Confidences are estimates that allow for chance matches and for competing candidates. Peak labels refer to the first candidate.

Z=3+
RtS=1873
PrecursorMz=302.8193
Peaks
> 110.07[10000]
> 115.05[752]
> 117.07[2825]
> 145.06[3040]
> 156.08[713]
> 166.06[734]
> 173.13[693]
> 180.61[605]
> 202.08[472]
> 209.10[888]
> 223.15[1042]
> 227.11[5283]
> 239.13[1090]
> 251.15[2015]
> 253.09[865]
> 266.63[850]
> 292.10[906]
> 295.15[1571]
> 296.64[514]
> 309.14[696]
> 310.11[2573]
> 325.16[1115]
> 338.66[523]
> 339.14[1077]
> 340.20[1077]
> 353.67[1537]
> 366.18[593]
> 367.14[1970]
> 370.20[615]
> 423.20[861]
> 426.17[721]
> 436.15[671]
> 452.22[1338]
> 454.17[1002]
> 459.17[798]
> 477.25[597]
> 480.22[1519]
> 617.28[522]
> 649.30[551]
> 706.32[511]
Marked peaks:
227.11  y2
340.20  y3
477.25  y4
239.13  y4(2+)
296.64  y5(2+)
649.30  y6
325.16  y6(2+)
706.32  y7
353.67  y7(2+)
209.10  y2-18
173.13  a2
115.05  int(GG)
117.07  int(SG-28)
145.06  int(SG)
202.08  int(SGG)
223.15  int(HI-28)
251.15  int(HI)
253.09  int(DH)
310.11  int(GDH)
366.18  int(DHI)
367.14  int(GGDH)
423.20  int(GDHI)
110.07  imm(H)
Ranked matches:
1. LSGGDHIHA [high, 99%]
Modified residues: none; Formula: C38H59N13O13; Calculated mass: 905.4355 Da; Intensity explained: 73%; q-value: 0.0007; Source protein: Ribulose bisphosphate carboxylase large chain (rbcL, O03042); Cleavage: one end was not made by the enzyme

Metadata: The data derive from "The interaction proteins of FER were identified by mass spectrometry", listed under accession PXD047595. The sample was obtained from Arabidopsis thaliana. Immunoprecipitation-mass spectrometry was used to identify proteins interacting with the receptor-like kinase FERONIA in Arabidopsis, using FER-GFP transgenic plants. A control pull-down was compared with FER-GFP pull-downs at 0 h and 6 h. Bead-bound IP proteins denatured in GdmCl, filter-aided (10 kDa) trypsin digestion, C18 StageTip desalting; nano-LC C18 90 min gradient on Q Exactive Plus, top-20 DDA HCD. Proteins were proteolysed with trypsin. Instrument = Q Exactive Plus; fragmentation = HCD.